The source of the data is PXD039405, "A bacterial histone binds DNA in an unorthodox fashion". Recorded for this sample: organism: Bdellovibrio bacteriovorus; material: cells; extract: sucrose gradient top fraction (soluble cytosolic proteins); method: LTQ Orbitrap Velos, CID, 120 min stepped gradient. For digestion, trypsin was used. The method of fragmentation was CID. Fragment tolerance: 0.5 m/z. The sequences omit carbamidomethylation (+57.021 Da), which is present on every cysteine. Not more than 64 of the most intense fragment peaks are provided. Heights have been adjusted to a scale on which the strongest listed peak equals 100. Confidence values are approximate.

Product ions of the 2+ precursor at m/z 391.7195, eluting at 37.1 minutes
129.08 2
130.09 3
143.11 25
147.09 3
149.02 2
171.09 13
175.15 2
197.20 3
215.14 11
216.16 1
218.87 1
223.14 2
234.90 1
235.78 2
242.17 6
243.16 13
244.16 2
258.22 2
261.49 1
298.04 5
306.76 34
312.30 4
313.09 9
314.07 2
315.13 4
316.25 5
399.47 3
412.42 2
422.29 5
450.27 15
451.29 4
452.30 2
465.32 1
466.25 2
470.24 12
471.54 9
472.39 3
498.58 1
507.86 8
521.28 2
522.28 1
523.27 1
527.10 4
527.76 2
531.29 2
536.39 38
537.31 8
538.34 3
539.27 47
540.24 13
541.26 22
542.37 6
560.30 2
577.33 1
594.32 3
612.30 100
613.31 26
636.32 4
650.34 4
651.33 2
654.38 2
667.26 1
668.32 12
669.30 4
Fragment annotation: y1-H2O = 129.08, y1-NH3 = 130.09, a2 = 143.11, y1 = 147.09, b2 = 171.09, b3 = 242.17, y5^2+ = 306.76, b4 = 313.09, y2-H2O = 315.13, b5 = 450.27, b5 M+1 = 451.29, y3 = 470.24, y4 = 541.26, y4 M+1 = 542.37, y5-H2O = 594.32, y5 = 612.30, y5 M+1 = 613.31, b6 = 636.32
Sequence: GIAAHWK
Certainty: 0.99
PTMs: none
Mass error: +1.2 ppm
Matched intensity: 54%
Observed mass: 781.424 Da
Order taken from the database: G1-I2